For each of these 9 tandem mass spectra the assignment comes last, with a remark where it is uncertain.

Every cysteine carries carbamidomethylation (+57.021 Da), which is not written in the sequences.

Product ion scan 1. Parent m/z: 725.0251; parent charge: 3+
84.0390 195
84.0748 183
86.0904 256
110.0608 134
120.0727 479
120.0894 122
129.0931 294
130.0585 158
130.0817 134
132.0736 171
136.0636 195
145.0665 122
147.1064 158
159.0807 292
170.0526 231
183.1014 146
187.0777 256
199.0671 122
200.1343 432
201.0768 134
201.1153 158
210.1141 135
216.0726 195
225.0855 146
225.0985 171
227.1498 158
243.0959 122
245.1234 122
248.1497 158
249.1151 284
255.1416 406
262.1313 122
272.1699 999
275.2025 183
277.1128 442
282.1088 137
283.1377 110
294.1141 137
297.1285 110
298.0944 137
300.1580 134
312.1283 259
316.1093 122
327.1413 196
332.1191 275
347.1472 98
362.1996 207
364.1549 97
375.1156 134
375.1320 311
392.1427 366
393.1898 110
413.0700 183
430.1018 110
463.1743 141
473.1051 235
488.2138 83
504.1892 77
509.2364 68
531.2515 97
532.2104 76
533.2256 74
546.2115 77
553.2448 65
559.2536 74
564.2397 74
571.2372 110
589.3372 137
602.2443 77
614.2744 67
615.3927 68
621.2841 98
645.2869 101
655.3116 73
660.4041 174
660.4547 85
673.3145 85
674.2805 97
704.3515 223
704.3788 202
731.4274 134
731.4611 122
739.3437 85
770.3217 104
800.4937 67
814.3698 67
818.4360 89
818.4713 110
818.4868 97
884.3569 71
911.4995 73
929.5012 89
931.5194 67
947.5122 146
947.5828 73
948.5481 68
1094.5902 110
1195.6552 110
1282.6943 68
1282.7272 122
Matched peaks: y2 (275.2025), y6 (660.4041), y7 (731.4274), y8 (818.4713), y9-H2O (929.5012), y9 (947.5122), y10 (1094.5902), y11 (1195.6552)
ID: WIFEDAESTFESAGTNIKK
Probability correct: 90%
Modifications: none
Monoisotopic mass: 2172.0375 Da
Cleavages seen: 7 of 18
Source protein: Uncharacterized membrane protein YvbJ (yvbJ, O32247)
Observed mass: 2172.053 Da

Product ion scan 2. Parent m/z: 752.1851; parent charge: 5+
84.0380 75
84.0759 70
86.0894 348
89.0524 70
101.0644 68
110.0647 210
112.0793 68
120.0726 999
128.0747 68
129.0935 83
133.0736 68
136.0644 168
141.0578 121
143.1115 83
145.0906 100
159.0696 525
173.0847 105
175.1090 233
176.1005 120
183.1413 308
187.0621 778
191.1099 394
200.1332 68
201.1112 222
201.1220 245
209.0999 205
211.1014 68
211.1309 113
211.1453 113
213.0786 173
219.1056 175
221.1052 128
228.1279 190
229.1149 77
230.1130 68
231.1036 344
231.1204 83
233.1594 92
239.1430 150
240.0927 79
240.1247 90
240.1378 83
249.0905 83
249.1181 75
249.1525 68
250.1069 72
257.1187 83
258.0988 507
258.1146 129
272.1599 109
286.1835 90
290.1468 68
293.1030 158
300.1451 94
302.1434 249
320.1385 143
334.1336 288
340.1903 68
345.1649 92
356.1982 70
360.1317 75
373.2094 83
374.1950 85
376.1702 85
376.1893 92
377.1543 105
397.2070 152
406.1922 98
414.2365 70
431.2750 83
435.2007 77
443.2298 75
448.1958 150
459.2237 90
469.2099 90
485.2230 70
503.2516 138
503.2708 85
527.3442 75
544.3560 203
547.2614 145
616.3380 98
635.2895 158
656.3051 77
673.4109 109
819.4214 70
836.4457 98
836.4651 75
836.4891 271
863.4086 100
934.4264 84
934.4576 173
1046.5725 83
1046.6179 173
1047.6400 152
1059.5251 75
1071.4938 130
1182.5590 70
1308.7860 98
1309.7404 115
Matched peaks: a3 (230.1130), b3 (258.1146), y2-NH3 (286.1835), y3 (431.2750), y4 (544.3560), y5 (673.4109), y6-NH3 (819.4214), y20+++ (836.4457), y6 (836.4651), b9-H2O (934.4264), b18-H2O++ (934.4576), y8 (1046.6179)
ID: DAAFADIFTAVQQHAVEAERYDYVPLYEIQKR
Probability correct: 60%
Observed mass: 3755.889 Da

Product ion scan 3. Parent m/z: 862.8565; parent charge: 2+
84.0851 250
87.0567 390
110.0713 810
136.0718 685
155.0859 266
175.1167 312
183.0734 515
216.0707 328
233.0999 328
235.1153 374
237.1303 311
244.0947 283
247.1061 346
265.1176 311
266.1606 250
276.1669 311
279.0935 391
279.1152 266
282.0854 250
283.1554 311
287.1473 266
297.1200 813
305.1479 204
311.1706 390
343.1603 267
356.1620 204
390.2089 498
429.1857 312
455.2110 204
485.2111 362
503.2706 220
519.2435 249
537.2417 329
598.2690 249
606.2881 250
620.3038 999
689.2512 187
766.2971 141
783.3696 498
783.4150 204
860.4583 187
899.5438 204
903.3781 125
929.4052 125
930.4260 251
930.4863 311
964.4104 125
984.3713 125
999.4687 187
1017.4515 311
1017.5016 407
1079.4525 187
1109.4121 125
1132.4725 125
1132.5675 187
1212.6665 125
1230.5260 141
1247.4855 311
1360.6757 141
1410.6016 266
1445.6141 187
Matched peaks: y1 (175.1167), b2-H2O (183.0734), y2 (276.1669), b3-H2O (297.1200), y3 (390.2089), y4 (519.2435), y5 (620.3038), y6 (783.3696), y7 (930.4260), y8-H2O (999.4687), y8 (1017.4515), y9 (1132.4725), y11 (1410.6016)
ID: EANYDDSFYTENTR
Probability correct: 99%
Modifications: none
Monoisotopic mass: 1723.6962 Da
Cleavages seen: 10 of 13
Source protein: Phosphoenolpyruvate carboxykinase (ATP) (pckA, P54418)
Observed mass: 1723.698 Da

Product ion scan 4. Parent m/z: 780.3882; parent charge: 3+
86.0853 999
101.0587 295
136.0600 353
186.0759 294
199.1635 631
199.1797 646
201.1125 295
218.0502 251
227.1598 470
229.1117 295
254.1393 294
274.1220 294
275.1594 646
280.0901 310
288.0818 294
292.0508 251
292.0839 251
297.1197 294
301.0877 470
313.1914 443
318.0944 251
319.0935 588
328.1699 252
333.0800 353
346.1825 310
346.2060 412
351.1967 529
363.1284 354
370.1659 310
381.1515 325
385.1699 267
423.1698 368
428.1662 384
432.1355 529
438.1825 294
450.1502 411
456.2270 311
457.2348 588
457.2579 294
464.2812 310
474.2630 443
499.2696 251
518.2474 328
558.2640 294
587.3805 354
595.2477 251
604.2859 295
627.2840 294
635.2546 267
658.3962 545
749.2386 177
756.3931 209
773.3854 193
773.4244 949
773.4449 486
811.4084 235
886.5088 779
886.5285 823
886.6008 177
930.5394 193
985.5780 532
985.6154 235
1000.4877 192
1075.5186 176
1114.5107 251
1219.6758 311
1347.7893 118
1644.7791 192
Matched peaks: a2 (199.1797), internal-AIQ (313.1914), internal-MCSA (450.1502), b4 (518.2474), y7 (658.3962), y8-NH3 (756.3931), y8 (773.4244), y9 (886.5088), y10 (985.5780)
ID: IIMCSAMGQQSM[Oxidation]VIDAIQAGAK
Probability correct: 55%
Other contenders: IIMCSAM[Oxidation]GQQSMVIDAIQAGAK, 25%; IIM[Oxidation]CSAMGQQSMVIDAIQAGAK, 10%
Same sequence; the site is what is uncertain.
Source protein: Chemotaxis protein CheY (cheY, P24072)
Observed mass: 2338.143 Da

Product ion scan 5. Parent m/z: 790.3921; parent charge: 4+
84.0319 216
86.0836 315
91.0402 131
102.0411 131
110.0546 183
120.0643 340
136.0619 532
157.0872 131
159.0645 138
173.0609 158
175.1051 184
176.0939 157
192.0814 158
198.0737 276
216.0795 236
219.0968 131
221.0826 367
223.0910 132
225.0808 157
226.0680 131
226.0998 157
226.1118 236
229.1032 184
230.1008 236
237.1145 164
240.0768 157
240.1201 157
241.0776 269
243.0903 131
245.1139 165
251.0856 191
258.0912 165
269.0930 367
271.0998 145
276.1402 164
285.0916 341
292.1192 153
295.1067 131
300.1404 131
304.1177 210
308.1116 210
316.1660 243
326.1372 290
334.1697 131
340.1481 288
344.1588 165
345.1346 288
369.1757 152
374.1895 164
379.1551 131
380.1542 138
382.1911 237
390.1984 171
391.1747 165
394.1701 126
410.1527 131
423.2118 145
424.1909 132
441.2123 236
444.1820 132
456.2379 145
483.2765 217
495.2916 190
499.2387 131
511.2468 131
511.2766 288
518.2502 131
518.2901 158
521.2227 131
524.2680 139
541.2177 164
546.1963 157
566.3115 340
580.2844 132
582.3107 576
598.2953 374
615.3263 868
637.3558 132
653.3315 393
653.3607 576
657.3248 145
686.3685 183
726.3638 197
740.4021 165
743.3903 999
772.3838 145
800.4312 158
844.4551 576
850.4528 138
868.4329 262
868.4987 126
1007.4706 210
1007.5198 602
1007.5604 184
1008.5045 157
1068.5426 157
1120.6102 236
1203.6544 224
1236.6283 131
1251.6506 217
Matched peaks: internal-QNT (344.1588), internal-PQNT (441.2123), a4 (483.2765), b9++ (499.2387), b4 (511.2766), b5 (582.3107), y5-NH3 (598.2953), y5 (615.3263), b6 (653.3315), y6 (686.3685), y7-NH3 (726.3638), y7 (743.3903), b8 (868.4329), y9 (1007.4706), b10 (1068.5426), b12-H2O (1236.6283)
ID: HM[Oxidation]LLAASQEAVSYGANTFMIYTGAPQNTR
Probability correct: 65%
Other contenders: HMLLAASQEAVSYGANTFM[Oxidation]IYTGAPQNTR, 25%
Same sequence; the site is what is uncertain.
Source protein: Probable endonuclease 4 (nfo, P54476)
Observed mass: 3157.539 Da

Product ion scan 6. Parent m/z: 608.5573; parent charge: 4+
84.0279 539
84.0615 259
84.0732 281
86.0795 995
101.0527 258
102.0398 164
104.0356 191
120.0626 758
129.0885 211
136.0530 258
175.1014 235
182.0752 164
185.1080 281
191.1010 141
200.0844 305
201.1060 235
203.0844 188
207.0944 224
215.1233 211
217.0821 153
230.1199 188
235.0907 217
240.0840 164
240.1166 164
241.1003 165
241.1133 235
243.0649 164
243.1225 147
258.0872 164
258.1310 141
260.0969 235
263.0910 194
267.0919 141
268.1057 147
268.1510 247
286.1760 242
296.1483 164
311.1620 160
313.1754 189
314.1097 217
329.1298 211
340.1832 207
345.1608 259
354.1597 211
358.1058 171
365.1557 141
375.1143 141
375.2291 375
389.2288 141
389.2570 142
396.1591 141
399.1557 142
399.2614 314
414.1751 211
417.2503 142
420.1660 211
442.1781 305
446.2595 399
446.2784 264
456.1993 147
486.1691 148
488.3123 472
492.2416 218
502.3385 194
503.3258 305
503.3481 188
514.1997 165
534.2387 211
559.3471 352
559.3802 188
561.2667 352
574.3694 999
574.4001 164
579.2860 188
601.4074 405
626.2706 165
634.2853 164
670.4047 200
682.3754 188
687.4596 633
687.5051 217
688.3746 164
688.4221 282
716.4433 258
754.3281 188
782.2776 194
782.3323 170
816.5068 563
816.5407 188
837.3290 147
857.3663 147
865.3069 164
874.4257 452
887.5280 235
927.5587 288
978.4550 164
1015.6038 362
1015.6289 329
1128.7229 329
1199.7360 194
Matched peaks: y3 (375.2291), b7++ (442.1781), y4 (488.3123), b9++ (534.2387), y5 (601.4074), y18+++ (688.3746), y6 (716.4433)
ID: CAHFEHTIAITETGFDILTRV
Probability correct: 90%
Modifications: only the fixed ones
Monoisotopic mass: 2430.2002 Da
Cleavages seen: 7 of 20
Source protein: Methionine aminopeptidase 1 (map, P19994)
Observed mass: 2430.200 Da

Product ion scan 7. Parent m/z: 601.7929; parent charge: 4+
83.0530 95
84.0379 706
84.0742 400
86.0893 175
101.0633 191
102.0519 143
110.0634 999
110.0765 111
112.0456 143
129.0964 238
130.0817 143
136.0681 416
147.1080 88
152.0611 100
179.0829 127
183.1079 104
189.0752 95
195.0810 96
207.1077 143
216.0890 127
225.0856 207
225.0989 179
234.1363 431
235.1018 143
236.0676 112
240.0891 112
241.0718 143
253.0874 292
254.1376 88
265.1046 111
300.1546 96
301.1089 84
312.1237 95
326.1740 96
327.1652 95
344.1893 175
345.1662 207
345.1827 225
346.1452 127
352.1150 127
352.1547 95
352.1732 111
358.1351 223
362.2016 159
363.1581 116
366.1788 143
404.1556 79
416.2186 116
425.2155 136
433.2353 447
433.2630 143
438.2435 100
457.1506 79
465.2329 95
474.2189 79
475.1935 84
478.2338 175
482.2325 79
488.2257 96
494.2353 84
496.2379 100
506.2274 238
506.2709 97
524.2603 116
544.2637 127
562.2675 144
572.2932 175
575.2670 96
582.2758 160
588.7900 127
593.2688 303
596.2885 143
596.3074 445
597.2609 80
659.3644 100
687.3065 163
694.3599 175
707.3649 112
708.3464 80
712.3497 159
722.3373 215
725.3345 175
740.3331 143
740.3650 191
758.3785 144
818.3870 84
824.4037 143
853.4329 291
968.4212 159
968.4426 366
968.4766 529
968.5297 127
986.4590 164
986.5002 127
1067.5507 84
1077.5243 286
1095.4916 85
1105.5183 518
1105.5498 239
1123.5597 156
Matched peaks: b3 (300.1546), y3-H2O (344.1893), y3-NH3 (345.1827), y3 (362.2016), internal-IDH (366.1788), y4-NH3 (416.2186), internal-ISHS (425.2155), y4 (433.2353), b5-H2O (506.2274), b10++ (562.2675), b6-H2O (593.2688), y5 (596.3074), y6 (725.3345), b7-H2O (740.3331), b8-H2O (853.4329), b9-H2O (968.4426), b9 (986.4590), b10-H2O (1105.5183)
ID: EGISHSFIDHVLSEQEYAQSK
Probability correct: 90%
Modifications: none
Monoisotopic mass: 2403.1343 Da
Cleavages seen: 7 of 20
Source protein: Surfactin synthase subunit 1 (srfAA, P27206)
Observed mass: 2403.142 Da

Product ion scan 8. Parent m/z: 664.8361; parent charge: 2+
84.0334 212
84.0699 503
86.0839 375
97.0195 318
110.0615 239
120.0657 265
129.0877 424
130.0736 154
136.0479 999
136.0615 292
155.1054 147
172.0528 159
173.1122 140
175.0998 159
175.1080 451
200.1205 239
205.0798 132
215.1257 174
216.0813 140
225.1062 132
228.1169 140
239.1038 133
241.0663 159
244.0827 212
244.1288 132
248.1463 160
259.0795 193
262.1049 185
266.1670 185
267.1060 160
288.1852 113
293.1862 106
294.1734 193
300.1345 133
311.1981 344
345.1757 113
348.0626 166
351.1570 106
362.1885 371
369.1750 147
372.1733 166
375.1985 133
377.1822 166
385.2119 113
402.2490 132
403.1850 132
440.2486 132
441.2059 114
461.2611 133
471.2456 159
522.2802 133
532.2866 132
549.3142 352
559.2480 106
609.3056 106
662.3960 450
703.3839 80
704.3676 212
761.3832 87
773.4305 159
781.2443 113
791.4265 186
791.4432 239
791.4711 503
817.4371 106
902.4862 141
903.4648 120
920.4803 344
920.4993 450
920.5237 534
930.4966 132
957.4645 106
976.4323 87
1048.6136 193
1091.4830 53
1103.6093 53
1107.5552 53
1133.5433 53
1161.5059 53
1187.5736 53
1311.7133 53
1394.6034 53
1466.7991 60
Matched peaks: y3-NH3 (385.2119), y3 (402.2490), b4-H3PO4 (440.2486), y4-NH3 (532.2866), y4 (549.3142), y5 (662.3960), y6-H2O (773.4305), y6 (791.4432), y7-H2O (902.4862), y7-NH3 (903.4648), y7 (920.4803)
ID: S[Phospho]LKEELFNLR
Probability correct: 90%
Modifications: phosphorylation on S1
Monoisotopic mass: 1327.6537 Da
Cleavages seen: 5 of 9
Source protein: Large ribosomal subunit protein uL29 (rpmC, P12873)
Observed mass: 1327.658 Da

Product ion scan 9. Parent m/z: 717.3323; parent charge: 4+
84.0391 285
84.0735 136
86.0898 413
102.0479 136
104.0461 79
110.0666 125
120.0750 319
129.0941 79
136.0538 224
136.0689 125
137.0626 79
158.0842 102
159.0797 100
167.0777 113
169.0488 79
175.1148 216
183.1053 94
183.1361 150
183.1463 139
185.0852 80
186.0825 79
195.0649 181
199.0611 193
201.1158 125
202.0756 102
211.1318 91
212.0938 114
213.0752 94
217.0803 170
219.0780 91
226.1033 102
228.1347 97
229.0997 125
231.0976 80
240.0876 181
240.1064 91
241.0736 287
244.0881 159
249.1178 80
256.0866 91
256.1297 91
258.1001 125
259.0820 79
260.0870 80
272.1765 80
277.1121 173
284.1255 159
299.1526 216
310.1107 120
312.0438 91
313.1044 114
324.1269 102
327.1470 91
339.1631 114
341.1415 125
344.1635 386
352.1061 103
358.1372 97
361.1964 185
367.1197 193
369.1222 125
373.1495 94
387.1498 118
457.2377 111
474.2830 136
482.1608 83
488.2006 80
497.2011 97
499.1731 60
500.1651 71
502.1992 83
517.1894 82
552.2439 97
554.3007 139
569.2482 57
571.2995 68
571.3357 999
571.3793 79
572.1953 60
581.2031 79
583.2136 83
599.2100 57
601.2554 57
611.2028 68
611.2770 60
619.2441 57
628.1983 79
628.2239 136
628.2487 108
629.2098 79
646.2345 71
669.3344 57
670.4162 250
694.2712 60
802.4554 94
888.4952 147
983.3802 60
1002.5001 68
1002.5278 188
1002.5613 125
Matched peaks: y2 (361.1964), y3 (474.2830), b5-H2O (499.1731), b5-NH3 (500.1651), b5 (517.1894), y4-NH3 (554.3007), y4 (571.3357), b6-H2O (628.2239), b6-NH3 (629.2098), b6 (646.2345), y5 (670.4162), y8 (1002.5278)
ID: EGSENEFEEVQEEQTVNSMVPIWR
Probability correct: 90%
Modifications: none
Monoisotopic mass: 2865.2763 Da
Cleavages seen: 7 of 23
Source protein: Chaperone protein HtpG (htpG, P46208)
Observed mass: 2865.300 Da

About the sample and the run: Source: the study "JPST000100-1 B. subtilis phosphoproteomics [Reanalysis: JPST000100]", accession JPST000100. The biological source of the sample is Bacillus subtilis. Enzyme used for proteolysis: trypsin. The data come from TripleTOF 5600.